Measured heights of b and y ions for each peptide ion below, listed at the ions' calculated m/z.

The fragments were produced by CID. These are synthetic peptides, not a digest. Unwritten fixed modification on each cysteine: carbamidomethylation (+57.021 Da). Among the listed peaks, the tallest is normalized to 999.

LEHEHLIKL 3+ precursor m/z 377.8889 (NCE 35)
132.102	10	y(1)
243.134	200	b(2)
260.197	90	y(2)
312.216	20	y(5)(2+)
323.651	150	b(5)(2+)
380.193	30	b(3)
436.735	80	b(7)(2+)
445.266	999	y(7)(2+)
486.365	90	y(4)
500.782	260	b(8)(2+)
509.788	879	y(8)(2+)
623.424	20	y(5)
646.294	40	b(5)
752.466	10	y(6)
759.378	30	b(6)
872.462	30	b(7)

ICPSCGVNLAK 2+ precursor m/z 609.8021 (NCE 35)
274.122	220	b(2)
445.277	10	y(4)
473.245	170	y(9)(2+)
553.260	70	y(10)(2+)
601.367	30	y(6)
774.327	10	b(7)
945.482	999	y(9)

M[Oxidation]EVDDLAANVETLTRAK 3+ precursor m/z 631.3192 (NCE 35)
238.153	11	y(4)(2+)
277.085	90	b(2)
294.695	11	y(5)(2+)
345.219	22	y(6)(2+)
376.154	135	b(3)
459.274	22	y(8)(2+)
475.299	22	y(4)
491.181	22	b(4)
516.296	22	y(9)(2+)
551.814	112	y(10)(2+)
587.333	225	y(11)(2+)
588.383	45	y(5)
606.208	34	b(5)
643.875	146	y(12)(2+)
689.430	34	y(6)
701.388	157	y(13)(2+)
719.292	22	b(6)
758.902	932	y(14)(2+)
790.329	22	b(7)
808.436	999	y(15)(2+)
818.473	45	y(7)
861.366	11	b(8)
872.957	135	y(16)(2+)
917.541	22	y(8)
975.409	11	b(9)

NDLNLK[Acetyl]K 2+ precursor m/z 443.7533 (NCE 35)
147.113	170	y(1)
230.077	410	b(2)
317.218	130	y(2)
329.218	30	y(5)(2+)
343.161	400	b(3)
386.732	70	y(6)(2+)
430.302	250	y(3)
457.204	70	b(4)
544.345	749	y(4)
570.288	60	b(5)
657.429	999	y(5)
740.394	230	b(6)
772.456	90	y(6)

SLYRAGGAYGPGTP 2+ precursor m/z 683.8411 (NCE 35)
353.188	10	b(7)(2+)
371.193	30	y(4)
428.214	40	y(5)
520.288	20	b(4)
583.783	40	y(12)(2+)
591.277	50	y(6)
626.309	999	b(13)(2+)
640.325	10	y(13)(2+)
648.346	30	b(6)
662.314	20	y(7)
776.357	70	y(9)
847.394	20	y(10)
939.468	110	b(9)
996.490	70	b(10)
1150.564	20	b(12)
1251.612	90	b(13)